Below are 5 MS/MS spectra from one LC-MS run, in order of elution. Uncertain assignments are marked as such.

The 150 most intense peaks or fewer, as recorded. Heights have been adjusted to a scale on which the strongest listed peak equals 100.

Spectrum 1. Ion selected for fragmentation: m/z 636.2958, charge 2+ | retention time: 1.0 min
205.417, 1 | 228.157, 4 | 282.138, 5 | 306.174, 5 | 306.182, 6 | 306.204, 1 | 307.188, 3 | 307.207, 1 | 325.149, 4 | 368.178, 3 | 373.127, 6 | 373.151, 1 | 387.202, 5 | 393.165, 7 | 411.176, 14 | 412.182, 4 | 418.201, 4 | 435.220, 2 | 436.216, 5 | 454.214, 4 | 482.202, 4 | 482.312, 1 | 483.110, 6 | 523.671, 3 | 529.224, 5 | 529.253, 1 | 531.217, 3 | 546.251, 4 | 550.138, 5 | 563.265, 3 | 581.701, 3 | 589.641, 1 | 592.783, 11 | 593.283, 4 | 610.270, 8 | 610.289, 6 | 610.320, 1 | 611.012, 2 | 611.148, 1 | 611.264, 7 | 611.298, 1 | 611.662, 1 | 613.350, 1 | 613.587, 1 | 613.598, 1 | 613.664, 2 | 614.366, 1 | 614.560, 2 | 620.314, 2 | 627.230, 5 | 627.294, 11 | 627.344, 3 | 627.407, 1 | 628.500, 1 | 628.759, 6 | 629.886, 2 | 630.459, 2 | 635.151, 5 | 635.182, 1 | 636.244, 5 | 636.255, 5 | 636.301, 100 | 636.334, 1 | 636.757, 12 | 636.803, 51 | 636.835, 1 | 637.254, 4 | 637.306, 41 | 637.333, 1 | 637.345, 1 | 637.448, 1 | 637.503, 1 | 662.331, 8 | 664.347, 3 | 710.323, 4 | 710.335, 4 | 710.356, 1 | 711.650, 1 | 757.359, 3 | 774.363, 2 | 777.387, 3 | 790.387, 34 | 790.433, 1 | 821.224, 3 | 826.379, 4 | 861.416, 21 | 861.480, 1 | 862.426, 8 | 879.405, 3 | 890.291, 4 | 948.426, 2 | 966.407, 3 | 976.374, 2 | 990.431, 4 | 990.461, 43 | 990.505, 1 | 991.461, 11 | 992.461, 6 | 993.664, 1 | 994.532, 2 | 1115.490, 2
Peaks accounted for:
b4	482.202
y4	563.265
y9++	592.783
y9++ M+1	593.283
b5	610.270
precursor-H2O++	627.294
precursor++	636.301
precursor++ M+1	636.803
precursor++ M+2	637.306
y5	662.331
y6	790.387
y7	861.416
y7 M+1	862.426
b8-H2O	948.426
y8	990.461
y8 M+1	991.461
y8 M+2	992.461
Peptide: SH[+57.0215]EAQVQEMR
Match confidence: toss-up, 50%
Close rivals: [+57.0215]-SHEAQVQEMR (long shot, 25%); anything else (long shot, 25%)
Too few site-determining ions to place the modification firmly.

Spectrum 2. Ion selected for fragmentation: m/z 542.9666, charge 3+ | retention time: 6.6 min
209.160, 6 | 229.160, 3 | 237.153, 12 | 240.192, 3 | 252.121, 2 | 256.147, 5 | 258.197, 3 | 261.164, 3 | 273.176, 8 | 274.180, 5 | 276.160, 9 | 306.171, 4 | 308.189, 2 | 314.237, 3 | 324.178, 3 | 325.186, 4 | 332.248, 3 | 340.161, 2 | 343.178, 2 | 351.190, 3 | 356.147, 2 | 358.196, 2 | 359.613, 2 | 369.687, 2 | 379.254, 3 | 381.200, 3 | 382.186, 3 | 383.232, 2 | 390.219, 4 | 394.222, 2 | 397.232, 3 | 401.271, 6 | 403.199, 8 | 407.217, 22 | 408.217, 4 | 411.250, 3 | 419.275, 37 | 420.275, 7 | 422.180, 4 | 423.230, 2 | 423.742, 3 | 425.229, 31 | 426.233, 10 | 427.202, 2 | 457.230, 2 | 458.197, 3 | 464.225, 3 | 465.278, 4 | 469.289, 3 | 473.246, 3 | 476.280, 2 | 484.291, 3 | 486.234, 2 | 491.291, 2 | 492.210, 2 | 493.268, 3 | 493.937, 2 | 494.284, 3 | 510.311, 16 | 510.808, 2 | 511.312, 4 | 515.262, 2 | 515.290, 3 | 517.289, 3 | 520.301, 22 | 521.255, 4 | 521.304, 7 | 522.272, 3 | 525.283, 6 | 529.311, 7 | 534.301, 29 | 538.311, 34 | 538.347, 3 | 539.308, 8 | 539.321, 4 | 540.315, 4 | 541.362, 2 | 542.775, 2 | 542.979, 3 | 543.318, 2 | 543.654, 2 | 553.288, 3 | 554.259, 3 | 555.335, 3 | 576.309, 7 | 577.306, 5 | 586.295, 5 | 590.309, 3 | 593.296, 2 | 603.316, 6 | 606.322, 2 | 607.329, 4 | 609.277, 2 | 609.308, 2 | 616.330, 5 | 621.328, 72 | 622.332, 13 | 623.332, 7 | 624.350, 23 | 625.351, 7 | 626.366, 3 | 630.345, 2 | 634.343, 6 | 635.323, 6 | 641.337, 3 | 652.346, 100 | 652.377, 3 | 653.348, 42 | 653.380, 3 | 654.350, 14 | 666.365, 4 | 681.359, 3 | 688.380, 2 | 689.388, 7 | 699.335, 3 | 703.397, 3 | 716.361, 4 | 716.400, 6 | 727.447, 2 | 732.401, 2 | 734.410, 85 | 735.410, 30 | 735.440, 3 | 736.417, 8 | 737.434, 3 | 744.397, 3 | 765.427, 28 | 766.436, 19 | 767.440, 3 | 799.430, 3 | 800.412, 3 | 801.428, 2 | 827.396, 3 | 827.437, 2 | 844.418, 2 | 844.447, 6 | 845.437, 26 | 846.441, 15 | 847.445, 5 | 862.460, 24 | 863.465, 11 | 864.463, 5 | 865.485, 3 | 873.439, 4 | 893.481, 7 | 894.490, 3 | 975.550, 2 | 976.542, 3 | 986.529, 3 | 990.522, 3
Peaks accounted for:
y7-NH3++	423.230
a5	510.311
a5 M+1	511.312
b5-H2O	520.301
b5-H2O M+1	521.304
y4	534.301
b5	538.311
y5-H2O	603.316
y5	621.328
y5 M+1	622.332
y5 M+2	623.332
a6	624.350
a6 M+1	625.351
b6-H2O	634.343
b6-NH3	635.323
b6	652.346
y11++	652.377
b6 M+1	653.348
b6 M+2	654.350
y6-H2O	716.400
y6	734.410
y6 M+1	735.410
y6 M+2	736.417
a7	737.434
b7	765.427
b7 M+1	766.436
b7 M+2	767.440
y7-H2O	844.447
y7-NH3	845.437
y7-NH3 M+1	846.441
y7-NH3 M+2	847.445
y7	862.460
y7 M+1	863.465
y7 M+2	864.463
b8	893.481
b8 M+1	894.490
y8	975.550
Peptide: HVSTLNIQLSD[+57.0215]SKK
Match confidence: long shot, 25%
Close rivals: HVSTLNIQLSDSK[+57.0215]K (long shot, 10%); anything else (likely, 65%)
Too few site-determining ions to place the modification firmly.

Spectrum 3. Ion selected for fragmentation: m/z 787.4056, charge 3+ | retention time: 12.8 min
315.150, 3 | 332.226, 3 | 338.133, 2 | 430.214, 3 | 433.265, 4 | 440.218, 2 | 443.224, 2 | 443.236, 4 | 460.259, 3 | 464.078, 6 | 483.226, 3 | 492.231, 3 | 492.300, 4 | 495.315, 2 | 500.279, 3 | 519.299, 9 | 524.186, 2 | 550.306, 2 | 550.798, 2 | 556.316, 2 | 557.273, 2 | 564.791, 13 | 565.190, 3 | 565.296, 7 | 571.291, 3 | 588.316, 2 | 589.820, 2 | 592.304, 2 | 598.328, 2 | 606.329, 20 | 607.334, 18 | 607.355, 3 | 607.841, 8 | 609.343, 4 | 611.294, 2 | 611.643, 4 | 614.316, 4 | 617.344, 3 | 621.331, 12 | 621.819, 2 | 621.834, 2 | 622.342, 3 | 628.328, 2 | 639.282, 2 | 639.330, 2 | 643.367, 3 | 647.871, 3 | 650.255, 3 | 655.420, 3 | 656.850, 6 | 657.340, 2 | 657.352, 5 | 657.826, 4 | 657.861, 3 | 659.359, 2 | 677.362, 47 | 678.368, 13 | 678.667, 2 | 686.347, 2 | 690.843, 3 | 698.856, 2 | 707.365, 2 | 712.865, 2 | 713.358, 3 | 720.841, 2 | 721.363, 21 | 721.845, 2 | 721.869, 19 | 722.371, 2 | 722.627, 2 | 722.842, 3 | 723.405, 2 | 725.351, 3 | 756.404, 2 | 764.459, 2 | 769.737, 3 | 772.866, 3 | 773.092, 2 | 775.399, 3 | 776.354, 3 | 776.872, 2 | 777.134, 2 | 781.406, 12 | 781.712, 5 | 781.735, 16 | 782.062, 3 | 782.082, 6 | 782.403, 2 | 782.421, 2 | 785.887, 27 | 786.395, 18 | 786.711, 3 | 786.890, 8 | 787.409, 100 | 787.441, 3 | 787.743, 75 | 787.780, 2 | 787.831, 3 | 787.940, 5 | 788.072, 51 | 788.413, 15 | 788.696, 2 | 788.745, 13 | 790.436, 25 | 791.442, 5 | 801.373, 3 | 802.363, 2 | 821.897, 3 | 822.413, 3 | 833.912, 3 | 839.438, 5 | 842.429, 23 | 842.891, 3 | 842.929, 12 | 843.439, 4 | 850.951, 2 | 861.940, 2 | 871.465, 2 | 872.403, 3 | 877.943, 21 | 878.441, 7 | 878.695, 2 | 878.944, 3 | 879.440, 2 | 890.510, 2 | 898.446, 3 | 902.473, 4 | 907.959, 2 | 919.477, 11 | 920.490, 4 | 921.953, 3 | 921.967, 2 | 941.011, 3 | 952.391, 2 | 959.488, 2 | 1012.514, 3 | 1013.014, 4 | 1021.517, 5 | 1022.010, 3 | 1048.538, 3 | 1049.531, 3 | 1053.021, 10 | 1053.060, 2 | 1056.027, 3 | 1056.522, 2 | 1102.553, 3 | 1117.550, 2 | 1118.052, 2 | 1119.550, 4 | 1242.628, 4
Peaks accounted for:
b4	443.224
y5	519.299
b5	556.316
b9++	564.791
b9++ M+1	565.296
y6-H2O	588.316
y6	606.329
b10++	621.331
b10++ M+1	621.834
b10++ M+2	622.342
b11++	656.850
b11++ M+1	657.352
y7-H2O	659.359
y7	677.362
y7 M+1	678.368
b12-NH3++	712.865
b12++	721.363
b12++ M+1	721.869
b12++ M+2	722.371
b6-NH3	725.351
b13-H2O++	776.872
precursor-H2O+++	781.406
precursor-NH3+++	781.712
precursor-H2O+++ M+1	781.735
precursor-H2O+++ M+2	782.062
precursor-H2O+++ M+3	782.403
precursor+++	787.409
precursor+++ M+1	787.743
y8	790.436
y8 M+1	791.442
b14-NH3++	833.912
b14++	842.429
b14++ M+1	842.929
b15++	877.943
b15++ M+1	878.441
b15++ M+2	878.944
b15++ M+3	879.440
y9-NH3	902.473
y9	919.477
y17++	959.488
b18-H2O++	1012.514
b18-NH3++	1013.014
b18++	1021.517
b18++ M+1	1022.010
y10	1048.538
b19-H2O++	1056.027
b19-H2O++ M+1	1056.522
y11-NH3	1102.553
y11	1119.550
Peptide: KQADLE[+57.0215]KEELAEELASSLSGR
Match confidence: long shot, 35%
Close rivals: [+57.0215]-KQADLEKEELAEELASSLSGR (long shot, 10%); KQADLEKEE[+57.0215]LAEELASSLSGR (long shot, 10%); KQADLEKE[+57.0215]ELAEELASSLSGR (long shot, 10%); anything else (long shot, 35%)
Too few site-determining ions to place the modification firmly.

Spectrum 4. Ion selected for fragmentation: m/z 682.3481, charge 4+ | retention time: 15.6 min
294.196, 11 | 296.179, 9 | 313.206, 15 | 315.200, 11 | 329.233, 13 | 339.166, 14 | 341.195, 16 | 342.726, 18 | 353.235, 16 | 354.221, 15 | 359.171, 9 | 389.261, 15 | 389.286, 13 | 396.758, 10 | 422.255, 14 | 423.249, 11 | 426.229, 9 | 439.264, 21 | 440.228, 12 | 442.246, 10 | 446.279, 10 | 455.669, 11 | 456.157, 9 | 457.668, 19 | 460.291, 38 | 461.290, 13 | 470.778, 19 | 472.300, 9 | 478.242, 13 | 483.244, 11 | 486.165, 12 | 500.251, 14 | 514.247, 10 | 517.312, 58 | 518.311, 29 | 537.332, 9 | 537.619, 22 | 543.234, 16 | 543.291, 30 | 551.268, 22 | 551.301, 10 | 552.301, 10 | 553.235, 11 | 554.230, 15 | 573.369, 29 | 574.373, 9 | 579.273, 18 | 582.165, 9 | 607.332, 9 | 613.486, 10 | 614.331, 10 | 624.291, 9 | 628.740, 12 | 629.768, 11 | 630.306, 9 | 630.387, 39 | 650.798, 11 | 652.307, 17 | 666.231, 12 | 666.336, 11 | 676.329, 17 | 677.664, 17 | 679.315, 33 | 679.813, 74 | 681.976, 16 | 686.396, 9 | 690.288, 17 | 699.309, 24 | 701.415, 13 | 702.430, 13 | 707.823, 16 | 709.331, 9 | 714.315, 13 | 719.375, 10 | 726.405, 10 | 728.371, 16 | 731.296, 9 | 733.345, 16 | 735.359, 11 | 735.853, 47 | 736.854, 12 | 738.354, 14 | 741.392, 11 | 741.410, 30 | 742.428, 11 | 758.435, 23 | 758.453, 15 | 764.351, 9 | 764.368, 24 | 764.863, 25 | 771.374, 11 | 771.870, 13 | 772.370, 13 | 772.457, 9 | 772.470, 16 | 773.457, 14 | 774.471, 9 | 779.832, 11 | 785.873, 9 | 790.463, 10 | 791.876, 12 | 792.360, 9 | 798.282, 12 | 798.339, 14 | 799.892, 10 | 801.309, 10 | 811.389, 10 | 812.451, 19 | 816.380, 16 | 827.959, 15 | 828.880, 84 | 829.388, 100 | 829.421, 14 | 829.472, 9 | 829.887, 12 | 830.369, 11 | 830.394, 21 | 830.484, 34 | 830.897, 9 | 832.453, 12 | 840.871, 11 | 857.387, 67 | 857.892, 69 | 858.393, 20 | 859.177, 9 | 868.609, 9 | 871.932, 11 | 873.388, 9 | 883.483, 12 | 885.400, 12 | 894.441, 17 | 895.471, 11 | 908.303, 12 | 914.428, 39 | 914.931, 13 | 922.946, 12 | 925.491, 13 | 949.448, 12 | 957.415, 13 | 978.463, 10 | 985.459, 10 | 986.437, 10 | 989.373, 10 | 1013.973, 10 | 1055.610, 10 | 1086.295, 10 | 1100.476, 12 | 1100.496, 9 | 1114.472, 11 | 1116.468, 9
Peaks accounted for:
y4	517.312
y4 M+1	518.311
b5	543.291
b6	614.331
y5	630.387
b12++	679.315
b13++	735.853
y6-NH3	741.410
y6	758.435
b14++	771.374
b14++ M+1	771.870
b14++ M+2	772.370
y7-NH3	812.451
b8	816.380
b15++	828.880
b15++ M+1	829.388
y7	829.472
b15++ M+2	829.887
b15++ M+3	830.394
b17++	949.448
b10	1100.496
Peptide: KLEGDASDFHEQIADLQAQIAE[+57.0215]LK
Match confidence: long shot, 35%
Close rivals: anything else (likely, 65%)

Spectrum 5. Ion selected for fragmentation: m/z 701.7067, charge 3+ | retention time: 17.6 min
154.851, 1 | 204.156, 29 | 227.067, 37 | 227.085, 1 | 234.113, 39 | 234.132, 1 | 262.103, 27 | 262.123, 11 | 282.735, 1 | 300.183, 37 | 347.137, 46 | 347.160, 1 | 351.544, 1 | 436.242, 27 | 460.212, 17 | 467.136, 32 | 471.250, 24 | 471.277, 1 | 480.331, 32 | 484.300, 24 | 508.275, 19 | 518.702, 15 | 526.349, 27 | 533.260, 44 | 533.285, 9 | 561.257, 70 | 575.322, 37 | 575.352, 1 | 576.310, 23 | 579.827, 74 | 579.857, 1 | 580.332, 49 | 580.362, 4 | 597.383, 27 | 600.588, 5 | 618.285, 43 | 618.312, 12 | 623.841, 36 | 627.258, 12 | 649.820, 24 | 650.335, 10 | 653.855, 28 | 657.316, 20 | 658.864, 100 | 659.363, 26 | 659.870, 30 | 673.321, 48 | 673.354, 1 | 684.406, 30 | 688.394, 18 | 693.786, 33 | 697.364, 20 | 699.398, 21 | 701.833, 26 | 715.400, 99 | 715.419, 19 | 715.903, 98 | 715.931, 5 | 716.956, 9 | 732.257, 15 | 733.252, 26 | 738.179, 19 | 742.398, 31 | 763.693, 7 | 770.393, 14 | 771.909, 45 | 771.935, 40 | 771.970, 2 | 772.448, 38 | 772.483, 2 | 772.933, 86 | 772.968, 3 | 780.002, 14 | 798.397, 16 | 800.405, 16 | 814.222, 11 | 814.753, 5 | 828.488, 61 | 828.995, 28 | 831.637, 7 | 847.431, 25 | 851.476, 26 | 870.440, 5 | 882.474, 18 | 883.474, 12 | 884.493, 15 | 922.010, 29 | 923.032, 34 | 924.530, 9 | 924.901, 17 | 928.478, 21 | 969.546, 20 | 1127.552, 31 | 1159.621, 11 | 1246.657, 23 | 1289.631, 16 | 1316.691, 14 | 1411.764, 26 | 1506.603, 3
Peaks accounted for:
a4	533.260
b4	561.257
y7	575.322
y11++	579.827
y11++ M+1	580.332
y13-NH3++	650.335
y13++	658.864
y13++ M+1	659.363
y13++ M+2	659.870
y8	688.394
y14++	715.400
y14++ M+1	715.903
y15++	771.935
y16++	828.488
y16++ M+1	828.995
y9	882.474
y9 M+1	883.474
b17++	928.478
y13	1316.691
y14-H2O	1411.764
Peptide: TC[+57.0215]WLILASIYH[+57.0215]LGAAGATK
Match confidence: likely, 75%
Close rivals: anything else (long shot, 25%)

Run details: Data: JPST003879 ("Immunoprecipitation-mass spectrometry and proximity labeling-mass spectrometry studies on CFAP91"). organism=Mus musculus. Experimental condition: method: nanoLC-MS/MS, timsTOF Pro. The sample was digested using trypsin.